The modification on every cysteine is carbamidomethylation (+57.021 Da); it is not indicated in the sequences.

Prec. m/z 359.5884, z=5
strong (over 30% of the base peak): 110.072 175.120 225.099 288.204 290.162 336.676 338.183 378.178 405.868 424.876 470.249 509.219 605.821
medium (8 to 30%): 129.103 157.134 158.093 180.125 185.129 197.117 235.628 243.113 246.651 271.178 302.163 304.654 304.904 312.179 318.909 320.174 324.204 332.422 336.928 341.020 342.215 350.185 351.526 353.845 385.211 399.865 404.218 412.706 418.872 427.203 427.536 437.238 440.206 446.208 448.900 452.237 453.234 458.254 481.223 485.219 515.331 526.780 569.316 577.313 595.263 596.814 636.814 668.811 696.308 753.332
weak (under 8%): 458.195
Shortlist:
1. HSLM[Oxidation]VGTHREDGVALR, 99%
Molecular formula: C74H124N26O24S; Theoretical neutral mass: 1792.9003 Da; Error: +3.0 ppm; Matched intensity: 51%; Cleavages seen: 12 of 15; Protein: Transcription factor 4 (TCF4, P15884); Observed mass: 1792.906 Da
Matched peaks: 110.072 = Imm-H, 157.134 = internal-AL-CO, 158.093 = y1-NH3, 175.120 = y1, 180.125 = y3 2+, 185.129 = internal-AL, 225.099 = b2, 243.113 = b4 2+, 271.178 = y2-NH3, 288.204 = y2, 320.174 = b3-H2O, 338.183 = b3, 342.215 = y3-NH3, 351.526 = y9 3+, 385.211 = y10 3+, 404.218 = y11 3+, 427.203 = b11 3+, 427.536 = b11 3+ M+1, 437.238 = y12 3+, 446.208 = b12 3+, 452.237 = internal-GTHR, 458.254 = y8 2+, 485.219 = b4, 515.331 = y5, 526.780 = y9 2+, 577.313 = y10 2+, 596.814 = y11-H2O 2+, 605.821 = y11 2+, 668.811 = b12 2+

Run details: Source organism: Homo sapiens. Enzyme used for proteolysis: trypsin. Note that fragmentation was by HCD.